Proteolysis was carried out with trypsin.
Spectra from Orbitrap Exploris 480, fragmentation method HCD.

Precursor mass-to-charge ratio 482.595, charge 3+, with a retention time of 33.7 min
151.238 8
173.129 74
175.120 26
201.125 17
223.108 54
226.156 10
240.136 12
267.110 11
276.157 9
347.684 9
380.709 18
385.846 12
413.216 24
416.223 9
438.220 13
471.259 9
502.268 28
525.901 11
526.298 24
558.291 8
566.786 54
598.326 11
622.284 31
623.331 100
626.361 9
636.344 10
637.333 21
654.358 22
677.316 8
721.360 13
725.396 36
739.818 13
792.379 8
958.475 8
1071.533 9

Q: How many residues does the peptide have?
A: 12 residues in total.

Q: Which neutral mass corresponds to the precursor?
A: 1444.763 Da. Working: subtract the proton mass 1.00728 from the m/z, then multiply by 3.

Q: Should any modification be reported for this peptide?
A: No, nothing to report.

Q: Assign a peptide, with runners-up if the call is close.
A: SLIEKDVNRTDR
Est. probability: 99%

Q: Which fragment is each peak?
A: 173.129 is a2, 175.120 is y1, 201.125 is b2, 380.709 is y6(2+), 438.220 is y7(2+), 502.268 is y8(2+), 566.786 is y9(2+), 623.331 is y10(2+), 636.344 is b11(2+)

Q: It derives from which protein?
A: TBC1 domain family member 15 (Tbc1d15, Q9CXF4), residues 392 to 403.

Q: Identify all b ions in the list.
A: b2 and b11.

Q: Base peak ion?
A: m/z 623.331 is identified as y10(2+), representing the last 10 residues (IEKDVNRTDR), charge 2+.

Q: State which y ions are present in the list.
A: y1, y6, y7, y8, y9 and y10.